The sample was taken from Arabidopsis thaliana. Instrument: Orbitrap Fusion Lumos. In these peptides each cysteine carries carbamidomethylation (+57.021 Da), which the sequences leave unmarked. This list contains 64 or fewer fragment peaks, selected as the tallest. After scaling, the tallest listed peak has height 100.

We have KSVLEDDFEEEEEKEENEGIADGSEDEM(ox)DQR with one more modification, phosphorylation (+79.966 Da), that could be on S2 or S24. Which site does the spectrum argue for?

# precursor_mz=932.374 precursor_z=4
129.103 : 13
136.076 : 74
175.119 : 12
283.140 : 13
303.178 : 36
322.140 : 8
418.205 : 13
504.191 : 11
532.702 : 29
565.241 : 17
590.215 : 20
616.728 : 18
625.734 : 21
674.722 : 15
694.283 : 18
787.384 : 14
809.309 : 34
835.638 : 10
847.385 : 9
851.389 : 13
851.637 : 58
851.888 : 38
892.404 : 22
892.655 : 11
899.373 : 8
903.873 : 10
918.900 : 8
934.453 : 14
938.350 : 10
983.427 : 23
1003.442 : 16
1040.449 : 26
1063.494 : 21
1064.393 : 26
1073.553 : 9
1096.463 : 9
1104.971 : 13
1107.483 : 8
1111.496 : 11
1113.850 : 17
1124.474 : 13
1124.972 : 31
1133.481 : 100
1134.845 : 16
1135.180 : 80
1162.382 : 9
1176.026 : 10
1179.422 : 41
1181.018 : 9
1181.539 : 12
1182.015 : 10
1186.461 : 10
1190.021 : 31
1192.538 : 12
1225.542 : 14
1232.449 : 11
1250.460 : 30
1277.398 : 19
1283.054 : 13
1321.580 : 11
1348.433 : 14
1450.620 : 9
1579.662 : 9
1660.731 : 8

S24 bears the modification, and the peptide is KSVLEDDFEEEEEKEENEGIADGS(ph)EDEM(ox)DQR. Modification at S24 explains b(17)++ at 1040.449, b(19)++ at 1133.481 and b(20)++ at 1190.021; modification at S2 does not.

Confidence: confident, 99%
Marked peaks: b(19)++ = 1133.481, y(10)-H3PO4 = 1179.422, y(2) = 303.178, y(6) = 809.309, b(20)++ = 1190.021, b(19)-NH3++ = 1124.972, y(11)-H3PO4 = 1250.460, y(9)-H3PO4++ = 532.702, y(9)-H3PO4 = 1064.393, b(17)++ = 1040.449, b(16)++ = 983.427, y(11)-H3PO4++ = 625.734, b(9) = 1063.494, y(10)-H3PO4++ = 590.215, y(10) = 1277.398, y(5) = 694.283, y(4) = 565.241, y(11)++ = 674.722, b(8) = 934.453, b(21)++ = 1225.542, y(11) = 1348.433, b(7) = 787.384, b(19)-H2O++ = 1124.474, b(18)++ = 1104.971, b(22)++ = 1283.054, y(3) = 418.205, y(1) = 175.119, b(20)-H2O++ 13C = 1181.539, b(10) = 1192.538, y(8)-H3PO4++ = 504.191, b(11) = 1321.580, y(7) = 938.350, y(9) = 1162.382, b(18)-NH3++ = 1096.463, b(13) = 1579.662, b(12) = 1450.620, b(20)-H2O++ = 1181.018, b(15)++ = 918.900